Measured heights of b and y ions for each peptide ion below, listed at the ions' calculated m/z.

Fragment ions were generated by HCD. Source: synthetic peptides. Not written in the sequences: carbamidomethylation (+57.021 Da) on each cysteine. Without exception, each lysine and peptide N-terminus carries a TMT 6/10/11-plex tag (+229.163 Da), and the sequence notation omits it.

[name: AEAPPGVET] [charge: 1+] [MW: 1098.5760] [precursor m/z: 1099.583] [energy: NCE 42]
m/z	rel. int.	Annotation
249.108	1	y2
301.207	34	b1
430.250	100	b2
501.287	23	b3
502.251	11	y5
598.340	6	b4
599.304	14	y6
752.414	2	b6
$$$$

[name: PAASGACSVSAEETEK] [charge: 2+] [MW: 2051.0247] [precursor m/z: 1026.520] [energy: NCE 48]
m/z	rel. int.	Annotation
327.223	9	b1
376.276	45	y1
398.260	100	b2
469.297	56	b3
505.318	12	y2
556.329	29	b4
606.366	13	y3
613.351	32	b5
684.388	18	b6
735.409	7	y4
844.418	13	b7
864.451	2	y5
931.451	10	b8
935.488	2	y6
1022.520	3	y7
1030.519	2	b9
$$$$

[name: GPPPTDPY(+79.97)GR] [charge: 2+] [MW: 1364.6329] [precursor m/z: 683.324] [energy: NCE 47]
m/z	rel. int.	Annotation
175.119	18	y1
232.140	9	y2
287.192	46	b1
384.244	17	b2
475.170	3	y3
491.705	2	y8^2
572.223	100	y4
679.398	2	b5
687.250	2	y5
788.297	2	y6
794.425	11	b6
885.350	4	y7
982.403	1	y8
1079.456	1	y9
$$$$

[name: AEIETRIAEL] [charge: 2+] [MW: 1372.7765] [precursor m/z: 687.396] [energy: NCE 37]
m/z	rel. int.	Annotation
132.102	7	y1
261.145	4	y2
301.207	41	b1
332.182	4	y3
430.250	65	b2
445.266	1	y4
465.266	57	b6^2
521.808	9	b7^2
543.334	54	b3
557.327	17	b8^2
601.367	5	y5
621.848	46	b9^2
672.377	100	b4
702.414	68	y6
773.424	12	b5
831.457	10	y7
944.541	17	y8
1073.584	13	y9
$$$$

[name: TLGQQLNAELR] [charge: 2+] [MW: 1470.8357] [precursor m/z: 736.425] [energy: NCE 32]
m/z	rel. int.	Annotation
175.119	53	y1
288.203	100	y2
331.218	50	b1
417.246	4	y3
444.302	32	b2
488.283	8	y4
501.323	15	b3
602.326	10	y5
629.382	24	b4
715.410	21	y6
757.441	44	b5
843.468	14	y7
870.525	26	b6
971.527	10	y8
984.568	21	b7
1028.548	52	y9
1055.605	18	b8
1141.632	45	y10
1184.647	63	b9
1297.731	17	b10
$$$$

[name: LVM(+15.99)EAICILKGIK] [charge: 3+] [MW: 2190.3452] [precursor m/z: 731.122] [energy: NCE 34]
m/z	rel. int.	Annotation
343.254	86	b1
376.276	84	y1
442.323	56	b2
452.323	44	y4^2
489.360	19	y2
508.865	36	y5^2
546.381	100	y3
565.407	29	y6^2
589.358	11	b3
645.423	38	y7^2
701.965	30	y8^2
718.401	21	b4
737.483	54	y9^2
789.438	17	b5
802.005	24	y10^2
823.493	43	b10^2
852.004	19	b11^2
875.522	22	y11^2
902.522	12	b6
908.546	17	b12^2
925.056	36	y12^2
1016.723	14	y5
1062.552	6	b7
1129.807	6	y6
$$$$

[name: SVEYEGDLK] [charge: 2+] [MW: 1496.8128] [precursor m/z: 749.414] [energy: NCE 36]
m/z	rel. int.	Annotation
317.202	37	b1
376.276	34	y1
416.271	24	b2
489.360	100	y2
545.313	47	b3
604.387	10	y3
661.408	28	y4
708.377	20	b4
790.451	18	y5
837.419	24	b5
894.441	8	b6
953.514	29	y6
1009.468	83	b7
1082.557	22	y7
1122.552	12	b8
1181.625	12	y8
$$$$

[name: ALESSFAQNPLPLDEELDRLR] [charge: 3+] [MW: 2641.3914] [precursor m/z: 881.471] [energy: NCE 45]
m/z	rel. int.	Annotation
175.119	34	y1
222.656	16	y3^2
280.169	3	y4^2
288.203	29	y2
301.207	46	b1
336.711	4	y5^2
401.233	4	y6^2
414.291	39	b2
444.304	20	y3
465.754	9	y7^2
523.267	2	y8^2
543.334	57	b3
628.336	7	y10^2
630.366	45	b4
672.415	2	y5
717.398	100	b5
801.458	1	y6
864.466	46	b6
930.500	3	y7
935.504	31	b7
1045.527	1	y8
1063.562	12	b8
1177.605	9	b9
1255.664	2	y10
$$$$

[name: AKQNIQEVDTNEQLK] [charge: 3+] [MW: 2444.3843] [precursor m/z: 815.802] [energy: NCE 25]
m/z	rel. int.	Annotation
301.207	4	b1
329.736	3	b2^2
376.276	51	y1
450.787	18	b4^2
489.360	37	y2
507.329	33	b5^2
571.358	53	b6^2
617.418	35	y3
635.880	92	b7^2
685.414	97	b8^2
716.878	5	y10^2
742.927	100	b9^2
746.461	25	y4
793.451	45	b10^2
850.473	29	b11^2
860.504	30	y5
914.994	50	b12^2
961.552	50	y6
979.023	43	b13^2
1013.651	9	b5
1035.565	37	b14^2
1073.099	6	y14^2
1076.578	57	y7
1141.709	4	b6
1175.647	25	y8
1270.752	6	b7
1304.690	22	y9
1369.820	5	b8
1432.748	14	y10
1484.847	7	b9
$$$$

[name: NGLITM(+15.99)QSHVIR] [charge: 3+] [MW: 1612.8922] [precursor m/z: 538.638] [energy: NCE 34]
m/z	rel. int.	Annotation
175.119	22	y1
262.669	11	y4^2
288.203	16	y2
306.185	7	y5^2
344.213	3	b1
370.214	3	y6^2
387.271	18	y3
401.235	26	b2
443.732	7	y7^2
494.256	10	y8^2
514.319	100	b3
524.330	33	y4
550.798	2	y9^2
607.340	1	y10^2
611.362	40	y5
614.321	6	b9^2
627.403	54	b4
663.856	3	b10^2
728.450	21	b5
739.421	34	y6
875.486	4	b6
886.456	7	y7
987.504	7	y8
1090.576	2	b8
$$$$